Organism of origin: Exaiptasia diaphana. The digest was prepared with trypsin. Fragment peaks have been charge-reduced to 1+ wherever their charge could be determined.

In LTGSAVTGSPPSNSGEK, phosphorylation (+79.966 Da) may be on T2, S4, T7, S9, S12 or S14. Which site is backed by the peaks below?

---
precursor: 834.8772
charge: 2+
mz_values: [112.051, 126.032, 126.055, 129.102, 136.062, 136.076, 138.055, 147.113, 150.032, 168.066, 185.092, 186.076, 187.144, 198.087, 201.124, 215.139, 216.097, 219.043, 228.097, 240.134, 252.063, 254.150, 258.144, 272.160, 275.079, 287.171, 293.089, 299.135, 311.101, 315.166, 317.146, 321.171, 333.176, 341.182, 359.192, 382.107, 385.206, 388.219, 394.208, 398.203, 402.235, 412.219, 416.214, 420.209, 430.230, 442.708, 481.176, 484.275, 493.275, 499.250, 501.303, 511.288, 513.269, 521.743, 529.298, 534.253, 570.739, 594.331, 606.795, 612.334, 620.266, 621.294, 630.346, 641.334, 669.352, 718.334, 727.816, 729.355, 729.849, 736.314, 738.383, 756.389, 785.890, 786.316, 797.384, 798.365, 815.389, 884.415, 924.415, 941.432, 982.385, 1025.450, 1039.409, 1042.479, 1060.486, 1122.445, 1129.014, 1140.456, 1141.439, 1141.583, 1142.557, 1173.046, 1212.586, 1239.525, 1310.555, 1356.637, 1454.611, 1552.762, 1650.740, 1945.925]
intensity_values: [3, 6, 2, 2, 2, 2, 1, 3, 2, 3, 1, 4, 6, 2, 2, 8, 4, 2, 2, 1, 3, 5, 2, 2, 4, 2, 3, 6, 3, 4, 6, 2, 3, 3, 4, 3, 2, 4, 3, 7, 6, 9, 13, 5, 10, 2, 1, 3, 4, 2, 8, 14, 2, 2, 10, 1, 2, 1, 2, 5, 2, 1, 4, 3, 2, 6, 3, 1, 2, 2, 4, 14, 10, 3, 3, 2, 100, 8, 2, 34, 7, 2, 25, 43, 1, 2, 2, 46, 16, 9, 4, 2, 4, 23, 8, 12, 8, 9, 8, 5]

The position is S9, as in LTGSAVTGS[Phospho]PPSNSGEK. Agreement with b7 at 630.346, y9 at 982.385 and y10 at 1039.409 is found for S9 but not for T7. Supporting ion data: y7 at 718.334 and y8 at 815.389. Fit: S9, not S12. It is S9, and not S4, that fits y10 at 1039.409, y11 at 1140.456 and y12 at 1239.525.

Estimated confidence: 99%
Annotated peaks: 147.113 [y1], 333.176 [y3], 420.209 [y4], 534.253 [y5], 718.334 [y7], 815.389 [y8], 982.385 [y9], 1039.409 [y10], 1140.456 [y11], 1239.525 [y12], 620.266 [y12++], 1310.555 [y13], 1454.611 [y15], 727.816 [y15++], 215.139 [b2], 272.160 [b3], 359.192 [b4], 430.230 [b5], 529.298 [b6], 630.346 [b7], 129.102 [y1-H2O], 258.144 [y2-H2O], 315.166 [y3-H2O], 797.384 [y8-H2O], 798.365 [y8-NH3], 884.415 [y9-H3PO4], 442.708 [y9-H3PO4++], 941.432 [y10-H3PO4], 1042.479 [y11-H3PO4], 1122.445 [y11-H2O], 521.743 [y11-H3PO4++], 1212.586 [y13-H3PO4], 606.795 [y13-H3PO4++], 1356.637 [y15-H3PO4], 254.150 [b3-H2O], 341.182 [b4-H2O], 412.219 [b5-H2O], 511.288 [b6-H2O], 612.334 [b7-H2O], 669.352 [b8-H2O], 756.389 [b9-H3PO4], 187.144 [a2], 402.235 [a5], 501.303 [a6], 785.890 [precursor-H3PO4++], 185.092 [int. PS], 198.087 [int. GSA-H2O], 201.124 [int. VT], 216.097 [int. GSA], 299.135 [int. PSN], 317.146 [int. TGSA]